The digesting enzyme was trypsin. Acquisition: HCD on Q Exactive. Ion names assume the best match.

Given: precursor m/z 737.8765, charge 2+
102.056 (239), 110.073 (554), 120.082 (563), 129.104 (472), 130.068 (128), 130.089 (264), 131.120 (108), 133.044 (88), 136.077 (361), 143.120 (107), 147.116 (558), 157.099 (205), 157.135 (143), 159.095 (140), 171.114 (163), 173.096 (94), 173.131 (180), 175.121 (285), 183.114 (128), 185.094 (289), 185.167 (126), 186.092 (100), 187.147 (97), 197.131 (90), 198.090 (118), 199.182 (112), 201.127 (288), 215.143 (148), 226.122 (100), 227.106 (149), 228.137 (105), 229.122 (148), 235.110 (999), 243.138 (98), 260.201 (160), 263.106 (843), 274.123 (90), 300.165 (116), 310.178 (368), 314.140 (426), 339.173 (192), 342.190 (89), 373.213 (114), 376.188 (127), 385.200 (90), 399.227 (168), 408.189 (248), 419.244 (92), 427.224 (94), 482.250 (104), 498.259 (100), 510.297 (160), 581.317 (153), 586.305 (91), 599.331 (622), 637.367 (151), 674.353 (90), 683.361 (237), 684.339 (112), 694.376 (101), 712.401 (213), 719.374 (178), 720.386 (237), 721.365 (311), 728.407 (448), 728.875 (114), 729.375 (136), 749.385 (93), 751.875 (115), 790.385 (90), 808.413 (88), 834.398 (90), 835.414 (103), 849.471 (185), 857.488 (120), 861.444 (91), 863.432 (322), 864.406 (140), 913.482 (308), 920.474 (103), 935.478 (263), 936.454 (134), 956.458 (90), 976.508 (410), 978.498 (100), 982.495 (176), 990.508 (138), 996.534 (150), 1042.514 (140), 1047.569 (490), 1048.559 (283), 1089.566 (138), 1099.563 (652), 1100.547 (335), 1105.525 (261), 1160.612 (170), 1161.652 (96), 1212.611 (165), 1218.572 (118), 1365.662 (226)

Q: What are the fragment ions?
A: 147.116 -> y1 | 310.178 -> y2 | 510.297 -> y4 | 728.407 -> y6 | 913.482 -> y8 | 1042.514 -> y9 | 1099.563 -> y10 | 1212.611 -> y11 | 263.106 -> b2 | 376.188 -> b3 | 129.104 -> y1-H2O | 130.089 -> y1-NH3 | 235.110 -> a2 | 728.875 -> parent-H2O++ | 102.056 -> E immonium | 120.082 -> F immonium | 136.077 -> Y immonium | 729.375 -> parent-H2O++ isotope

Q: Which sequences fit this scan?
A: DFLGEGQFATVYK
Confidence: very strong

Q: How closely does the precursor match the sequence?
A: Calculated m/z: 737.8643; error: +16.6 ppm.